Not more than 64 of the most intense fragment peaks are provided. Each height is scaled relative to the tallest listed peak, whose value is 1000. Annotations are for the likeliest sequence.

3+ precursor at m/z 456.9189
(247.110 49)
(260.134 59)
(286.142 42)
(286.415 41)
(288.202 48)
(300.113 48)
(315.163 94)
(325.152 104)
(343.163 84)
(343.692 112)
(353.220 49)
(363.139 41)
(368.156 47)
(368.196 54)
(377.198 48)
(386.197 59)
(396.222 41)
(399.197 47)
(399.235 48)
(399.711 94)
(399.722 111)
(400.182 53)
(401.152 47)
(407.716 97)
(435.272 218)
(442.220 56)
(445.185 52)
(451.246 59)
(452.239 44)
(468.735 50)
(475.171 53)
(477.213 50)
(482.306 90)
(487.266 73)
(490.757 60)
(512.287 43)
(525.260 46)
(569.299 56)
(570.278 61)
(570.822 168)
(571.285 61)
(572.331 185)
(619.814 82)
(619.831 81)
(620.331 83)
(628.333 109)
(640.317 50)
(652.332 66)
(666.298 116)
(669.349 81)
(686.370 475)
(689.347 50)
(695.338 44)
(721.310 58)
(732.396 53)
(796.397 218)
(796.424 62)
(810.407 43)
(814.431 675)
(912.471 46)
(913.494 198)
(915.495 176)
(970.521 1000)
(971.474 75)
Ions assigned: 286.142 = b3; 288.202 = y2; 343.163 = internal N(+0.98)GIG; 343.692 = y5++; 399.197 = internal GVQN; 407.716 = y6++; 435.272 = y3; 451.246 = parent-NH3+++; 570.822 = y10++; 572.331 = y4; 619.814 = y11-NH3++; 628.333 = y11++; 669.349 = y5-NH3; 686.370 = y5; 814.431 = y6; 913.494 = y7; 970.521 = y8
Putative IDs:
1. LN(+0.98)GIGVQNHFIR: confident
Modifications: deamidation on N2
Molecular formula: C61H97N19O17
Theoretical neutral mass: 1367.7310 Da
Precursor error: +2.8 ppm
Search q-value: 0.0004
Protein: Phosphoribosylaminoimidazole-succinocarboxamide synthase 1 (purC1, Q9A5F9)
Residues: 62-73
Organism: Caulobacter vibrioides

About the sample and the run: The sample was taken from Caulobacter vibrioides NA1000. Recorded for this sample: strain: NA1000; medium: PYE. Protease for the digest: trypsin. Acquisition was done on timsTOF Pro.